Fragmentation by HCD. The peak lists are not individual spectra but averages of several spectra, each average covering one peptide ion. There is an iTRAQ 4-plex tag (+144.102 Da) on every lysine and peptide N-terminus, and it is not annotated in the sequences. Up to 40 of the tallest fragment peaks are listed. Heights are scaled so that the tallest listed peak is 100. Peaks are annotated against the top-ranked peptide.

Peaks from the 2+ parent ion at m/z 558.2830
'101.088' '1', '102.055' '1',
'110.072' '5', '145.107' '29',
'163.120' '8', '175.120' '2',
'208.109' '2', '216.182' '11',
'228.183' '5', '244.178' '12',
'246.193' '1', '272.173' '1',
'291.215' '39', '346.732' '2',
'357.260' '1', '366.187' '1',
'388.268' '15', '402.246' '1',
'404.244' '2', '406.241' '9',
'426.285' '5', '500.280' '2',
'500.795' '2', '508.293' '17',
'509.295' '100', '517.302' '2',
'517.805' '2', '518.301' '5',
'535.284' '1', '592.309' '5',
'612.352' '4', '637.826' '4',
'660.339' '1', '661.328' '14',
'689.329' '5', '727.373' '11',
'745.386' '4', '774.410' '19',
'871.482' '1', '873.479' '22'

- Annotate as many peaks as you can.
  291.215 y1 +K | 406.241 y2 +D | 535.284 y3 +E | 592.309 y4 +G | 244.178 b1 +V | 357.260 b2 +L | 661.328 y5-H3PO4 | 774.410 y6-H3PO4 | 426.285 b3-H3PO4 | 612.352 b5-H3PO4 | 727.373 b6-H3PO4 | 216.182 a1 | 509.295 precursor-H3PO4++ | 102.055 immonium E | 145.107 tag ion

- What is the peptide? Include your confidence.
  VLS[+79.9663]GEDK, near certain, 99%

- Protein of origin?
  Hemoglobin subunit alpha (Hba, P01942), residues 2 to 8.

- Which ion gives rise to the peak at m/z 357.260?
  The ion b2 gives the peak at m/z 357.260; it corresponds to the first 2 residues (VL), charge 1+.